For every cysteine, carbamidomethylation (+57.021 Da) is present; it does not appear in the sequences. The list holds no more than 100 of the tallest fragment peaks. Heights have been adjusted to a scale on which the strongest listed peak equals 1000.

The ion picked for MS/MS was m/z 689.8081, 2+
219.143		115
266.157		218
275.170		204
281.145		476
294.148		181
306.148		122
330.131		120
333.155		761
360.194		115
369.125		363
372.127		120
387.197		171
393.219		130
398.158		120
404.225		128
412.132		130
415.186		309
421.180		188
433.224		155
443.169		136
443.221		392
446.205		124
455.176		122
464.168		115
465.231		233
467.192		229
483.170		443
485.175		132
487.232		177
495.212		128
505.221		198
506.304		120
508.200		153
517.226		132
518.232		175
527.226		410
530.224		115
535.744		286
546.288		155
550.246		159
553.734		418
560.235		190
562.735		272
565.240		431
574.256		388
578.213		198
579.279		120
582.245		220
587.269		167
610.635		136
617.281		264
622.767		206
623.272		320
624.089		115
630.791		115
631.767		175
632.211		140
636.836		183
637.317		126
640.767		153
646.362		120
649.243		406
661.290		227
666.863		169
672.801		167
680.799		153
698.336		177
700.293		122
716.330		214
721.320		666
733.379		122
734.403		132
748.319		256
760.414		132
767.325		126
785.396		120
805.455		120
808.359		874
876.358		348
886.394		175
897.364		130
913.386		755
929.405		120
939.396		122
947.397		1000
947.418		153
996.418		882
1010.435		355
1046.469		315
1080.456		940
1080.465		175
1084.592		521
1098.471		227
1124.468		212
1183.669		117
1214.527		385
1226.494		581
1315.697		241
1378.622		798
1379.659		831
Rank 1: ANFVACHNPSYV (confident, 99%)
Mods: only the fixed ones | Molecular formula: C61H87N17O18S | Backbone bonds with an ion: 7 of 11 | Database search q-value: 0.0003 | Termini: one end was not made by the enzyme | Residues the ladder does not order: A1-F3, P9-S10, Y11-V12
Peak annotations:
281.15 y2+
465.23 y4+
579.28 y5+
716.33 y6+
876.36 y7+
947.40 y8+
1046.47 y9+
333.16 b3+
1098.47 b10+
897.36 b8-NH3+
1080.47 b10-H2O+
622.77 b11-NH3++
680.80 parent-H2O++

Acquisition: Protease: trypsin.